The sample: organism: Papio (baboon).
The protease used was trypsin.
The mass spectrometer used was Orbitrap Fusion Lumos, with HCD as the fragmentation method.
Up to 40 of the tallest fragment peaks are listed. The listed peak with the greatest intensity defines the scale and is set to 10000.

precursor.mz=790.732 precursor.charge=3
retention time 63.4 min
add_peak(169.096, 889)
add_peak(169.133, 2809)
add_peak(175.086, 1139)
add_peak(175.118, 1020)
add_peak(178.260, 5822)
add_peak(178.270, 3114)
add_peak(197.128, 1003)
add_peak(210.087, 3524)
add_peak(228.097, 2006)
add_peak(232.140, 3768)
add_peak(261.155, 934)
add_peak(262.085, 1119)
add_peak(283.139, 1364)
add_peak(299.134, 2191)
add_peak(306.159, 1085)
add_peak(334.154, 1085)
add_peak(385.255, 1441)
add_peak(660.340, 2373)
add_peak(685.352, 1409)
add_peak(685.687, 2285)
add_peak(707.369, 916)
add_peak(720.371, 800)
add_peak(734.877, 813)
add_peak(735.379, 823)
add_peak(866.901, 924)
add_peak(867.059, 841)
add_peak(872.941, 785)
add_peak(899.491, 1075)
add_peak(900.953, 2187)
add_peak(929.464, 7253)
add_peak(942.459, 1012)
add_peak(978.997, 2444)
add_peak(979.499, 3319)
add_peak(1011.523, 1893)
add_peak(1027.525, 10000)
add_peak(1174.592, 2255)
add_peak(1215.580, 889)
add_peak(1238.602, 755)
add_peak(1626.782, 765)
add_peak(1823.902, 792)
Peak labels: 175.118 y1 | 232.140 y2 | 734.877 y12++ | 900.953 y16++ | 929.464 y17++ | 978.997 y18++ | 1027.525 y19++ | 228.097 b3-H2O | 299.134 b4-H2O | 735.379 y12++ iso1 | 979.499 y18++ iso1
Sequence: GSTAPVGGGAFPTIIEREPWDGR (90%)
Modified residues: none; Calculated monoisotopic mass: 2369.1764 Da; Bonds covered: 7 of 22; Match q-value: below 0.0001; Protein: Protein disulfide-isomerase A6 (PDIA6, A0A2I3M1I7); Order not fixed by the main ion series: G1-A4, G8-F11, P12-D21